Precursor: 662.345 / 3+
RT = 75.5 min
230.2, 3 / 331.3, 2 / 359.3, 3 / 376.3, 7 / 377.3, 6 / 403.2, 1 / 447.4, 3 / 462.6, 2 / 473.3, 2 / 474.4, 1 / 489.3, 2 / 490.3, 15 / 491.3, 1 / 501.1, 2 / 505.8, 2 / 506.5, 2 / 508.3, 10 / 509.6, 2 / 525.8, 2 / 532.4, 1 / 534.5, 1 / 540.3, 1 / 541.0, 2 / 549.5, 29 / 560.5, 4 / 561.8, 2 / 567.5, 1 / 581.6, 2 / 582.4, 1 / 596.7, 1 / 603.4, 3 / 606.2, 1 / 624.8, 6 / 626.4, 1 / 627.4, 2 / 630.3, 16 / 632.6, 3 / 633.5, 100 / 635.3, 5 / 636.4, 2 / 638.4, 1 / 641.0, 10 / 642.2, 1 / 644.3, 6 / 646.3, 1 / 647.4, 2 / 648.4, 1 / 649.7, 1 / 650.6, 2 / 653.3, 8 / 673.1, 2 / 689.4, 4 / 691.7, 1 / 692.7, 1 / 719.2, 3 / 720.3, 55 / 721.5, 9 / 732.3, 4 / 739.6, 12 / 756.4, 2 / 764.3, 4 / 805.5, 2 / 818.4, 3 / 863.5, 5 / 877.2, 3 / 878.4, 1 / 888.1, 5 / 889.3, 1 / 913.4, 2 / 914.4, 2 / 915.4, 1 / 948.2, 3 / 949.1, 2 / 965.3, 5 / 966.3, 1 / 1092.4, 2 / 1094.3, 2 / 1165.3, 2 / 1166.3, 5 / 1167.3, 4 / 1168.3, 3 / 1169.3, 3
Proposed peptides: {"(tmt)-YDPDPAPHMENLK(tmt)": 0.99}
Modified residues: a TMT 6/10/11-plex tag on the N-terminus and a TMT 6/10/11-plex tag on K13; Molecular formula: C83[13C]8H139N19[15N]2O26S; Share of listed intensity explained: 58%; Bonds covered: 8 of 12; Source protein: Kinetochore-associated protein NSL1 homolog (NSL1, Q96IY1); Position in protein: 162-174; Residues the ladder does not order: Y1-D2, P3-D4, P5-A6, P7-H8
Fragment matches:
- y1-NH3, 359.3
- y1, 376.3
- y2, 489.3
- b2-H2O, 490.3
- b2-H2O M+1, 491.3
- b2, 508.3
- y7^2, 549.5
- y3, 603.4
- b9^2, 627.4
- y9^2, 633.5
- b4, 720.3
- b4 M+1, 721.5
- y11^2, 739.6
- b12^2, 805.5
- y5, 863.5

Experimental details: Sample organism: Homo sapiens. Experimental condition: run type: fraction series; material: hiPSC-derived pancreatic endocrine cells and adult pancreatic islets (mixed in TMT pool); extract: basic pH reversed-phase peptide fraction. Proteins were proteolysed with trypsin. Instrument = Orbitrap Fusion; fragmentation = CID. Fragments were measured at unit resolution, so match them within 0.5 m/z.